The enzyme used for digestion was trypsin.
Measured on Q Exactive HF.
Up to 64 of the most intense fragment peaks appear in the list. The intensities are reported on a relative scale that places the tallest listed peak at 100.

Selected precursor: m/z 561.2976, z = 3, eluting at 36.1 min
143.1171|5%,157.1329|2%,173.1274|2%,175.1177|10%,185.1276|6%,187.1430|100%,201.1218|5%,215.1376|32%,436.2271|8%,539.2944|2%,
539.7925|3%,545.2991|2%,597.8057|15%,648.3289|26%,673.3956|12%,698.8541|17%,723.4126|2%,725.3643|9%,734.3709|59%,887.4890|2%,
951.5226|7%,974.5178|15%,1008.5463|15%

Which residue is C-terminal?
R, arginine.

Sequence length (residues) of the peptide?
Length: 15 residues.

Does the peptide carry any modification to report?
No, none.

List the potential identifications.
#1 TLATTGYSDVKELQR, confident

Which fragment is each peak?
  157.13 internal LA-CO
  175.12 y1+
  185.13 internal LA
  187.14 a2+
  215.14 b2+
  597.81 y10++
  648.33 y11++
  673.40 y5+
  698.85 y12++
  725.36 y13-H2O++
  734.37 y13++
  887.49 y7+
  974.52 y8+

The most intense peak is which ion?
The m/z 187.1430 peak is a2+, meaning the first 2 residues (TL), charge 1+, minus CO.